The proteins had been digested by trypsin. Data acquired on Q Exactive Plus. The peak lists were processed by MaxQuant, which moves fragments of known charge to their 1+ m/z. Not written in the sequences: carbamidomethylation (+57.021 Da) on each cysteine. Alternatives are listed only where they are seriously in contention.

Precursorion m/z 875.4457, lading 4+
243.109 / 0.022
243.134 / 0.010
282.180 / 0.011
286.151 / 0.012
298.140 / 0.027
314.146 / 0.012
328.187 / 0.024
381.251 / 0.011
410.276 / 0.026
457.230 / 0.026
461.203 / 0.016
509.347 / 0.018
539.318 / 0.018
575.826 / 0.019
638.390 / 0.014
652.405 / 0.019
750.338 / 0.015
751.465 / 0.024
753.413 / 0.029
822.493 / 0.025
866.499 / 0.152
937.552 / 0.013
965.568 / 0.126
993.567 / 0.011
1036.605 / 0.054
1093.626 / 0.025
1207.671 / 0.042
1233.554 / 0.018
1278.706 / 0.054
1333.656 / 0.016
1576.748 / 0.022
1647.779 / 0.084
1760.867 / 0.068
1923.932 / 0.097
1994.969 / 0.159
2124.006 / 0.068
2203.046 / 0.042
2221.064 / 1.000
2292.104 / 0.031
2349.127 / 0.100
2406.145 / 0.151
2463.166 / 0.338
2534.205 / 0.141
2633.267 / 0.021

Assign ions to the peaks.
- int(AGGG), 243.109
- int(LE), 243.134
- int(PAI), 282.180
- int(APE), 298.140
- b3, 328.187
- int(PAIV), 381.251
- int(KPAI), 410.276
- b4, 457.230
- int(PEAY), 461.203
- b12(2+), 575.826
- y7, 750.338
- b7, 753.413
- b8, 866.499
- b9, 965.568
- b10, 1036.605
- b11, 1093.626
- b13, 1207.671
- b14, 1278.706
- y11, 1333.656
- y13, 1576.748
- y14, 1647.779
- y15, 1760.867
- y16, 1923.932
- y17, 1994.969
- y18, 2124.006
- y19-H2O, 2203.046
- y19, 2221.064
- y20, 2292.104
- y21, 2349.127
- y22, 2406.145
- y23, 2463.166
- y24, 2534.205
- y25, 2633.267

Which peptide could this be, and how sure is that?
DVLEKPAIVAGGGAPEAYIANELRQWSSSQEGR
Confidence in the match: confident